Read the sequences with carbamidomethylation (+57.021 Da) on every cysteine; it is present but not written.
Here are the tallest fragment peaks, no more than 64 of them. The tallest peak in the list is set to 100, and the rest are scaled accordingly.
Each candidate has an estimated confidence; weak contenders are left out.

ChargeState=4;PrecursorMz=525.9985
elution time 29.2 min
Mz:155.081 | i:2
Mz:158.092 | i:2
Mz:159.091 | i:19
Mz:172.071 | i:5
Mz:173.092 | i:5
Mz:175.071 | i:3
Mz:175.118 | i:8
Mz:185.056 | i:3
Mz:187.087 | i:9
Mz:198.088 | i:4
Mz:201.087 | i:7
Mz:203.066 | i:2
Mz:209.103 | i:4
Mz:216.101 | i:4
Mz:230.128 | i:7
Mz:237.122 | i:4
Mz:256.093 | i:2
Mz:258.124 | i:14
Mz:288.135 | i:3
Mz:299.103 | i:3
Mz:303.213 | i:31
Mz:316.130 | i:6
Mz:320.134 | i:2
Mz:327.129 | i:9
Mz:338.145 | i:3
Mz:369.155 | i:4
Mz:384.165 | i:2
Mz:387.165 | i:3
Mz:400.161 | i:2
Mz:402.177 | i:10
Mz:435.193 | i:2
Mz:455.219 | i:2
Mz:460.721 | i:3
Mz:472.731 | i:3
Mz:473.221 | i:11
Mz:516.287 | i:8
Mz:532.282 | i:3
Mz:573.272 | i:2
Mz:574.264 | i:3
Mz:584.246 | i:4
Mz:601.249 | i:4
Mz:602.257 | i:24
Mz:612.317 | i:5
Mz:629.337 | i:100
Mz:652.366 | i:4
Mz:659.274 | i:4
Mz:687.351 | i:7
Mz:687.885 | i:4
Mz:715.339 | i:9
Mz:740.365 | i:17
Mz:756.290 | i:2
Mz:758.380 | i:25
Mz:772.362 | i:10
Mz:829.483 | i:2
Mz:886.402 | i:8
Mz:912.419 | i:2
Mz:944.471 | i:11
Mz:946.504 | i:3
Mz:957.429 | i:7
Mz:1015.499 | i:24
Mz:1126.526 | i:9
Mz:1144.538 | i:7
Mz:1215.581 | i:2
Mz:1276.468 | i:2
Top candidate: TYHAEIGNAEAWEPNDKR
Probability: 99%
Mods: none | Precursor mass error: -0.6 ppm | Bond coverage: 14 of 17 | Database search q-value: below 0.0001 | Protein's organism: Sordaria macrospora
Labelled peaks: y1-NH3 158.092, immonium W 159.091, internal GN 172.071, internal AE-CO 173.092, y1 175.118, internal AE 201.087, internal HA 209.103, internal AW-CO 230.128, a2 237.122, internal AW 258.124, internal WE-CO 288.135, y2 303.213, internal WE 316.130, internal HAE-H2O 320.134, internal PND 327.129, internal HAE 338.145, internal EAW-H2O 369.155, b3-H2O 384.165, internal EAW 387.165, b3 402.177, b8-NH3^2+ 435.193, y7^2+ 472.731, b4 473.221, y4 532.282, a5 574.264, b5-H2O 584.246, b5 602.257, y5-NH3 612.317, y5 629.337, b6 715.339, y6-H2O 740.365, y6 758.380, b7 772.362, b8 886.402, y7 944.471, b9 957.429, y8 1015.499, y9-H2O 1126.526, y9 1144.538, y10 1215.581

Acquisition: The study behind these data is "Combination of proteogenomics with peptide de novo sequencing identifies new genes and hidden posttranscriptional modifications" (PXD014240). The sample was prepared from Sordaria macrospora. Sample details: strain: R19027 (wild type); genotype: wild type; genome: PRJNA391581; material: mycelium; time: 7 days; medium: BMM liquid medium; method: trypsin digestion, pH 8. Proteolysis: trypsin.